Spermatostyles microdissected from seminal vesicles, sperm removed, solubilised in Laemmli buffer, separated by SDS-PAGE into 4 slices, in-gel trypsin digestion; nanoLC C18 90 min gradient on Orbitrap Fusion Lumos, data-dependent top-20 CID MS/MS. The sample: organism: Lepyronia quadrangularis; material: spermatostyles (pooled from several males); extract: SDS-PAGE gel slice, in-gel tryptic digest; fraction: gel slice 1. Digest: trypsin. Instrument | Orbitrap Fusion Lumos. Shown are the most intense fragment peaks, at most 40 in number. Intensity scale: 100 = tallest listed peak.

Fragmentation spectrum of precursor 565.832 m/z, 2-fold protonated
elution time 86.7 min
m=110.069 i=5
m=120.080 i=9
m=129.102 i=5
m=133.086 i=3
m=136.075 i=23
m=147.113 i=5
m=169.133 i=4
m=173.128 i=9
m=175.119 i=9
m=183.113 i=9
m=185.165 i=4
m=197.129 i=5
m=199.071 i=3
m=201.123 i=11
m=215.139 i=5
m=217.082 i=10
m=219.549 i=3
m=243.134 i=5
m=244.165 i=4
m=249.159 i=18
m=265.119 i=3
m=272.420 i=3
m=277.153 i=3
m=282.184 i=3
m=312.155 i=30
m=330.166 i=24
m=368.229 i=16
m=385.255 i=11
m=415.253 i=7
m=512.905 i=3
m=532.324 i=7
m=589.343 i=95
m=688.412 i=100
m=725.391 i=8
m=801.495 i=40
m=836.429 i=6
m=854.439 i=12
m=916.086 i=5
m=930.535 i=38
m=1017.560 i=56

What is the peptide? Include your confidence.
ISEIVGFPLR
Match probability: 99%
Competing matches: -

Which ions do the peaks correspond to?
120.080  immonium F
173.128  a2
175.119  y1
183.113  b2-H2O
199.071  internal-SE-H2O
201.123  b2
215.139  internal-EI-CO
217.082  internal-SE
243.134  internal-EI
312.155  b3-H2O
330.166  b3
368.229  y3-NH3
385.255  y3
532.324  y4
589.343  y5
688.412  y6
801.495  y7
930.535  y8
1017.560  y9

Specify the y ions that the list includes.
y1, y3, y4, y5, y6, y7, y8 and y9.

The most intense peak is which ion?
m/z 688.412 is y6: the last 6 residues (VGFPLR), charge 1+.